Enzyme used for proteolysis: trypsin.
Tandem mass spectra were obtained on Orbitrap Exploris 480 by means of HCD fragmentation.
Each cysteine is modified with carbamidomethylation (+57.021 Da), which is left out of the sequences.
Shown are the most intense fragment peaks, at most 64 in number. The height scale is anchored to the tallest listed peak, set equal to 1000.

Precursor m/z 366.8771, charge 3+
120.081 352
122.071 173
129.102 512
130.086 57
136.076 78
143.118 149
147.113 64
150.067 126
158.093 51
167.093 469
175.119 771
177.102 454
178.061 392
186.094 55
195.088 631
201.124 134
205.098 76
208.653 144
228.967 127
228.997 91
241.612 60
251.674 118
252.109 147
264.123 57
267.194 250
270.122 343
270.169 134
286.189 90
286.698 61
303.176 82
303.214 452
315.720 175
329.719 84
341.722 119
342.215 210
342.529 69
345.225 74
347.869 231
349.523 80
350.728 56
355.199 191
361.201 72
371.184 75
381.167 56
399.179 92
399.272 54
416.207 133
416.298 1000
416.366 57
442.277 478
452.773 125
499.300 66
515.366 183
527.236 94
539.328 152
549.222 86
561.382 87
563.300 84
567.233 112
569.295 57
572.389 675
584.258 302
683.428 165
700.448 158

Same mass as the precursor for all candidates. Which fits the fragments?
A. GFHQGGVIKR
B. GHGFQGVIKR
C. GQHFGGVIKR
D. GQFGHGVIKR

Option B. b and y ions matched in the spectrum: 11 for A, 16 for B, 10 for C and 10 for D.

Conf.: confident, 99%
Peak labels:
120.081  immonium F
158.093  y1-NH3
167.093  a2
175.119  y1
177.102  internal GF-CO
195.088  b2
205.098  internal GF
208.653  y3²⁺
252.109  b3
264.123  b5²⁺
286.189  y2-NH3
286.698  y5²⁺
303.214  y2
342.215  y6-NH3²⁺
347.869  y9³⁺
350.728  y6²⁺
361.201  precursor-NH3³⁺
371.184  a4
381.167  b4-H2O
399.179  b4
399.272  y3-NH3
416.298  y3
452.773  y8²⁺
515.366  y4
527.236  b5
567.233  b6-NH3
572.389  y5
584.258  b6
700.448  y6